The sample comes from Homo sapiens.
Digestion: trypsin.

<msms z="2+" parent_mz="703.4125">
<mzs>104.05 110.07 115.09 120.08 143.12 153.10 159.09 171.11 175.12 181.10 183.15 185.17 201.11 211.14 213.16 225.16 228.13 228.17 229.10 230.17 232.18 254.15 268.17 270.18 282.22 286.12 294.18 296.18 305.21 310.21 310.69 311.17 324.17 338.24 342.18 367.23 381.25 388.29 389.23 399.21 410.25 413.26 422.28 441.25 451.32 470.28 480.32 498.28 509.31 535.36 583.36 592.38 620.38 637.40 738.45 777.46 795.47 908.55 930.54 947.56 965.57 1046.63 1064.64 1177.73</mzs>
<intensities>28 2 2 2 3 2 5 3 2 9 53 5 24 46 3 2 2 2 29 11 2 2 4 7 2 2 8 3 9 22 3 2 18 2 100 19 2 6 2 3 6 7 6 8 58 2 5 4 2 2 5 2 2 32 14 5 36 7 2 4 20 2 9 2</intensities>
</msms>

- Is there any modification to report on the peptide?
  Yes, it bears a TMTpro tag on K10.

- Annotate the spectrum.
  y1+ +K(tmtpro) 451.32; y2+ +W 637.40; y3+ +T 738.45; y4+ +G 795.47; y5+ +L 908.55; y6+ +G 965.57; y7+ +V 1064.64; y8+ +I 1177.73; b2+ +MP 229.10; b3+ +I 342.18; b4+ +V 441.25; b5+ +G 498.28; y2-NH3+ 620.38; y4-H2O+ 777.46; y6-H2O+ 947.56; y7-H2O+ 1046.63; b3-H2O+ 324.17; a2+ 201.11; a4+ 413.26; a5+ 470.28; internal GL-CO 143.12; internal GL 171.11; internal PI-CO 183.15; internal IV-CO 185.17; internal PI 211.14; internal IV 213.16; internal GLG 228.13; internal IVG 270.18; internal PIV 310.21; internal PIVG 367.23; internal PIVGL 480.32; immonium M 104.05; immonium W 159.09; tag ion 305.21

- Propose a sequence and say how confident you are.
  MPIVGLGTWK(tmtpro)
Confidence: 99%

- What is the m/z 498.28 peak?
  mz=498.28; ion=b5+; description=the first 5 residues (MPIVG), charge 1+

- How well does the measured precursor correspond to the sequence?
  The theoretical m/z is 703.4135, which gives an error of -1.4 ppm.

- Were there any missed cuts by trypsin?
  It has none.

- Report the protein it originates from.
  Aldo-keto reductase family 1 member B10 (AKR1B10, O60218), residues 13 to 22.